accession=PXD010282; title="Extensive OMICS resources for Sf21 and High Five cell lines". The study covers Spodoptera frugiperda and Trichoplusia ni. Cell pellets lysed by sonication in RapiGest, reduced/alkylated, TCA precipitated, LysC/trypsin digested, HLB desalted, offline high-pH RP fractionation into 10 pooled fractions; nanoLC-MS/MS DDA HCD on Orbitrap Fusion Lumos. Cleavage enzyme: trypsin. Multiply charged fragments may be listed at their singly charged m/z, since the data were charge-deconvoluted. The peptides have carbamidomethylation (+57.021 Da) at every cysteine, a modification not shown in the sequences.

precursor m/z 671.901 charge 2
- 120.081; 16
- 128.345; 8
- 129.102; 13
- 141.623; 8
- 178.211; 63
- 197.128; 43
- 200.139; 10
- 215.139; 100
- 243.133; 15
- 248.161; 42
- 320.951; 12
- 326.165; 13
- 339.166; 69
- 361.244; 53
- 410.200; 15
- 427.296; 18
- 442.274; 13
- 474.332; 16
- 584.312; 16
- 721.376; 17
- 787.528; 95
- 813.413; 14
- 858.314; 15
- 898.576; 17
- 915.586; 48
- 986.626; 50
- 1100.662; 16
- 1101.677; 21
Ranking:
* ELNAQSIILLTK 99%
Elemental formula: C60H107N15O19; Matched intensity: 64%; Backbone bonds with an ion: 7 of 11; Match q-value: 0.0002; Organism: Trichoplusia ni; Observed mass: 1341.787 Da
Assignments: 129.10 (y1-H2O+), 215.14 (a2+), 243.13 (b2+), 248.16 (y2+), 339.17 (b3-H2O+), 361.24 (y3+), 410.20 (b4-H2O+), 474.33 (y4+), 787.53 (y7+), 915.59 (y8+), 986.63 (y9+), 1100.66 (y10+)